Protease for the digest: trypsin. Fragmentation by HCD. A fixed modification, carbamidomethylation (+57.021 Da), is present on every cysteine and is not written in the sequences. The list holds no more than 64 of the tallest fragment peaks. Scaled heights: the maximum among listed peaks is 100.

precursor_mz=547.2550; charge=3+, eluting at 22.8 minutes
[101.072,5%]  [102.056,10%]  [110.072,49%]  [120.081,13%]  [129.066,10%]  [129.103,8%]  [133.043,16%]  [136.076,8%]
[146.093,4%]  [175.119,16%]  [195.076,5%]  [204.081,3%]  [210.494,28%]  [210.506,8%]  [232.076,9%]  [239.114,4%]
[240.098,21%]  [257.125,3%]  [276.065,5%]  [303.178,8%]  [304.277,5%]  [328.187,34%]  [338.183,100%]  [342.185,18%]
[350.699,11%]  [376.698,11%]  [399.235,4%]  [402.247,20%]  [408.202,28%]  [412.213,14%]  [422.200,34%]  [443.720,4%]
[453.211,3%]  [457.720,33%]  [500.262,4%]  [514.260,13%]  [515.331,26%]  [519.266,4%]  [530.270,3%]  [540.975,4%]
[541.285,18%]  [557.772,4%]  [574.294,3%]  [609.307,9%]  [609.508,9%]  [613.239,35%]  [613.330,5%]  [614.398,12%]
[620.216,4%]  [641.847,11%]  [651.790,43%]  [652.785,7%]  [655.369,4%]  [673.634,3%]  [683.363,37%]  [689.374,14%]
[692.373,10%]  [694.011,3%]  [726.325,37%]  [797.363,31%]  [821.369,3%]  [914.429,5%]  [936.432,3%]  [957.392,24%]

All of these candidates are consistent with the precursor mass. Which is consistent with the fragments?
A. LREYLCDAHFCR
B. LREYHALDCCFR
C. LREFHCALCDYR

Answer C: LREFHCALCDYR. The b and y ion matches total 2 for A, 2 for B and 15 for C.

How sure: secure, 99%
Interpreted peaks: {"y1": 175.119, "y2": 338.183, "y3": 453.211, "y4": 613.239, "y5": 726.325, "y6": 797.363, "y7": 957.392, "b3": 399.235, "b5": 683.363, "b5^2": 342.185, "b6^2": 422.200, "b7": 914.429, "b7^2": 457.720, "b8^2": 514.260, "b10^2": 651.790, "a5": 655.369, "internal-CA-CO": 204.081, "internal-CA": 232.076, "internal-CD": 276.065, "imm. E": 102.056, "imm. H": 110.072, "imm. F": 120.081, "imm. C(cam)": 133.043, "imm. Y": 136.076}